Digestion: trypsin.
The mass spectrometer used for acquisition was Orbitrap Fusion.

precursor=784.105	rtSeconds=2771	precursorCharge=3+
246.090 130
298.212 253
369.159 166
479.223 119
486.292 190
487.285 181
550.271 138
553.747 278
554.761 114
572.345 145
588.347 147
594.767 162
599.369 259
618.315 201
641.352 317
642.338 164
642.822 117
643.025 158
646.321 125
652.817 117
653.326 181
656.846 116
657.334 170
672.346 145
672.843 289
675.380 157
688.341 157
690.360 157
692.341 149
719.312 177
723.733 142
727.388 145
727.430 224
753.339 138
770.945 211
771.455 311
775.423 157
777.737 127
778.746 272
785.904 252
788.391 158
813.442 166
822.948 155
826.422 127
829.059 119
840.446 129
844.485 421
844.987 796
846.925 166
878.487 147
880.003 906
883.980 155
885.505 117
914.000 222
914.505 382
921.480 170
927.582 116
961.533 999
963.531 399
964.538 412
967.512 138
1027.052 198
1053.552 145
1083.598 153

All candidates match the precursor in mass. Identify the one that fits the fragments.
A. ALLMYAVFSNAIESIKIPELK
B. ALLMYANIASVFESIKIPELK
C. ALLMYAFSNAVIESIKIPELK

Answer: C (ALLMYAFSNAVIESIKIPELK).

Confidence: high
Peak identities: y17++ (961.53) | y16++ (880.00) | y15++ M+1 (844.99) | y15++ (844.49) | y5 (599.37) | b3 (298.21) | y13++ (727.43) | y14++ (770.95) | y18++ (1027.05) | y4 (486.29) | y19++ (1083.60) | y8 (927.58)